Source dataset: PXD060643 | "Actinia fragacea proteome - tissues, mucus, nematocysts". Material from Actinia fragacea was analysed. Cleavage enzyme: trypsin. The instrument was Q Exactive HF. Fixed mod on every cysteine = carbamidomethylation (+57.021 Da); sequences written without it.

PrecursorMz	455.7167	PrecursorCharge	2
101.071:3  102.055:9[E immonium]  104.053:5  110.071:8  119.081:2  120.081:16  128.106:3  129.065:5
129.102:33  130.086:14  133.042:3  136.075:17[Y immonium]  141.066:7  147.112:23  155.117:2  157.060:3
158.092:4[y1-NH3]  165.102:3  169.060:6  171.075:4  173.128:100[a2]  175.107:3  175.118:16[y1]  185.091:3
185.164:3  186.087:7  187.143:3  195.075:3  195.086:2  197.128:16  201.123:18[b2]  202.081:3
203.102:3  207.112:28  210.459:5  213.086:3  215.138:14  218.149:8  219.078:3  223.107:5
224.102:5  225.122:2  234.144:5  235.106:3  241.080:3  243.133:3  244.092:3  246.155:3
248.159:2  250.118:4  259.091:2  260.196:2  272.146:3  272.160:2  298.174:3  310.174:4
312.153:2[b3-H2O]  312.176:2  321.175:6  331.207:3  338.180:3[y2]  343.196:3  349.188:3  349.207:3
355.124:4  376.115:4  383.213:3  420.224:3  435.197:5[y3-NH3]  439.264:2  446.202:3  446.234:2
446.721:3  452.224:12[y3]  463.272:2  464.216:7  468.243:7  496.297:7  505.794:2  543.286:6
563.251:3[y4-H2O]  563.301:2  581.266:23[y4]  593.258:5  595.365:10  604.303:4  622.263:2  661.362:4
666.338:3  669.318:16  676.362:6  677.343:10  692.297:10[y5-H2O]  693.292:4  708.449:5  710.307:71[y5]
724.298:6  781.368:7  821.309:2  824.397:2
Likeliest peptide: SLEENYR, confident, 99%
Modified residues: none | Calculated mass: 909.4192 Da | Intensity explained: 38% | Backbone bonds with an ion: 5 of 6 | Protein match: Nesprin-1-like (LOC116308019, A0A6P8J3K3) | Protein positions: 12168-12174 | Order not fixed by the main ion series: S1-L2